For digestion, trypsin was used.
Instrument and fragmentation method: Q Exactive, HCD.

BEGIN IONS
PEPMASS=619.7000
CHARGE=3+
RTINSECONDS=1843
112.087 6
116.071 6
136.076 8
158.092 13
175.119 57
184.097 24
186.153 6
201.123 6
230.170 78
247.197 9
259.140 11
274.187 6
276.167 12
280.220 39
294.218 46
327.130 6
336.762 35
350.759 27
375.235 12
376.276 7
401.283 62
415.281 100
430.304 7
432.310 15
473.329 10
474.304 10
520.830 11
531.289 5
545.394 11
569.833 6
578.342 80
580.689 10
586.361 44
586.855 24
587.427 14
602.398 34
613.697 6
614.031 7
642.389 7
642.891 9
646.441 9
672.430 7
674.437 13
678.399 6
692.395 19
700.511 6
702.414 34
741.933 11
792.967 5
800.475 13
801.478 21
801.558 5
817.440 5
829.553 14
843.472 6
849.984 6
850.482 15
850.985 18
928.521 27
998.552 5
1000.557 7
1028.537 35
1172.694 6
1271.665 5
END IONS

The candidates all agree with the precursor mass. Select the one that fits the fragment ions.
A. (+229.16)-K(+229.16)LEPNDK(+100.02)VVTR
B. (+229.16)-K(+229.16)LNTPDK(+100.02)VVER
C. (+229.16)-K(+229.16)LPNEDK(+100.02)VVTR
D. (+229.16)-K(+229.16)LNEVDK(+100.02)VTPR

Answer: A
b and y ions matched: 17 for A, 6 for B, 14 for C and 5 for D.

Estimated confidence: 90%
Ions assigned: 415.28 b3^2, 578.34 b6^2, 230.17 whole tag, 175.12 y1, 294.22 b1^2, 1028.54 y8, 702.41 y5, 350.76 b2^2, 692.40 b7^2, 587.43 b1, 829.55 b3, 158.09 y1-NH3, 375.24 y3, 276.17 y2, 259.14 y2-NH3, 520.83 b5^2, 741.93 b8^2, 474.30 y4, 614.03 precursor-H2O^3 M+1, 112.09 immonium R-NH3, 201.12 internal-VT, 613.70 precursor-H2O^3, 569.83 b6-NH3^2, 327.13 internal-PND, 700.51 b2, 801.56 a3, 817.44 y6